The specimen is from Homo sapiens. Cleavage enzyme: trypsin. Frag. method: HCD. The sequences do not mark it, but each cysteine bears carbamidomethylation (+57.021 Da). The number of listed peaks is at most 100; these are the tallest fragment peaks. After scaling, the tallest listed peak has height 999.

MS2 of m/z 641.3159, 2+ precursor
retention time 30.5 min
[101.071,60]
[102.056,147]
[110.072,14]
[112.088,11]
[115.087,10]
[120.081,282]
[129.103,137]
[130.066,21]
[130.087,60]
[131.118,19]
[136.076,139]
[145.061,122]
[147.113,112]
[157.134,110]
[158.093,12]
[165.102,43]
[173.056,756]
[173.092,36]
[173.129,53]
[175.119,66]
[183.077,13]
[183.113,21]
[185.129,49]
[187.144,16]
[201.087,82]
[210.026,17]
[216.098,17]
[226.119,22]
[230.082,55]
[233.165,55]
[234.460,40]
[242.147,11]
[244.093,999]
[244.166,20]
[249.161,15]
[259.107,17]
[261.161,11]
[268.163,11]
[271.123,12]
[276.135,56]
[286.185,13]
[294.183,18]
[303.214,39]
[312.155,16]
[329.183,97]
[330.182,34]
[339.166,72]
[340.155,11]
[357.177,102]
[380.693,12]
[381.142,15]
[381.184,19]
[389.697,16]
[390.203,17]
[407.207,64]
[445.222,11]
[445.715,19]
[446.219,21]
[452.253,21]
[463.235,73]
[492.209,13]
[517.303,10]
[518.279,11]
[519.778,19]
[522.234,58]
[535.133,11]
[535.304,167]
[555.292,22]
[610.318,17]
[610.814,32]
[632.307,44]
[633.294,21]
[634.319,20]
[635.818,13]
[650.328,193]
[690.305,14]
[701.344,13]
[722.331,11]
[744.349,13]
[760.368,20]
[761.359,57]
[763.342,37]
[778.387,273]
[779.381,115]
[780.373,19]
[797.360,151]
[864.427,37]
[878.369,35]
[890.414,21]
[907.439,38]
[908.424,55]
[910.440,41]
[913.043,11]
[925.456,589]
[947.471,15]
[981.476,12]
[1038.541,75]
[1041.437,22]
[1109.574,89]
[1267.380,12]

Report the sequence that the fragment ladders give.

Since the precursor at m/z 641.3159 has charge 2+, its neutral mass is 1280.617 Da.

y ions read from the C-terminal end; the starting point is water plus a proton (19.018):
y1 147.113: +128.095 = K
y2 303.214: +156.101 = R
y4 535.304: +232.090 = maybe M + T; order not shown
y5 650.328: +115.024 = D
y6 778.387: +128.059 = Q
y7 925.456: +147.069 = F
y8 1038.541: +113.085 = L/I
y9 1109.574: +71.033 = A
MH+ exceeds the last y ion by 172.05, corresponding to maybe D + G; order not shown

b series, read from the N-terminus, starting from a proton (1.007):
b? 173.056: +172.049 = maybe D + G; order not shown
b? 244.093: +71.037 = A
b? 357.177: +113.084 = L/I
b? 632.307: +275.130 = maybe F + Q, or K + M(+15.99); order not shown

Combined: [gap 172.049]ALFQD[gap 232.090]RK. These steps give only the mass of each gap. Each L may be isoleucine.

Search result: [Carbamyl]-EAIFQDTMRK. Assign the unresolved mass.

Gap 172.049 -> [Carbamyl]-E (172.048)
Gap 232.090 -> TM (232.088)
The whole peptide comes to 1280.618 Da, against 1280.617 measured.

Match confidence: 99%
Peak labels: 244.093 (b2+); 173.056 (b1+); 925.456 (y7+); 120.081 (immonium F); 778.387 (y6+); 650.328 (y5+); 535.304 (y4+); 102.056 (immonium E); 129.103 (y1-H2O+); 145.061 (a1+); 147.113 (y1+); 157.134 (int. AI-CO); 357.177 (b3+); 329.183 (a3+); 1109.574 (y9+); 1038.541 (y8+); 463.235 (y7++); 339.166 (b3-H2O+); 130.087 (y1-NH3+); 101.071 (immonium Q); 761.359 (y6-NH3+); 276.135 (int. FQ); 233.165 (int. IF-CO); 908.424 (y7-NH3+); 185.129 (int. AI); 632.307 (b5+); 303.214 (y2+); 907.439 (y7-H2O+); 555.292 (y9++); 381.184 (y6-NH3++); 519.778 (y8++); 216.098 (a2+); 389.697 (y6++); 286.185 (y2-NH3+); 492.209 (int. FQDT); 380.693 (y6-H2O++); 261.161 (int. IF); 518.279 (y4-NH3+); 112.088 (immonium R-NH3)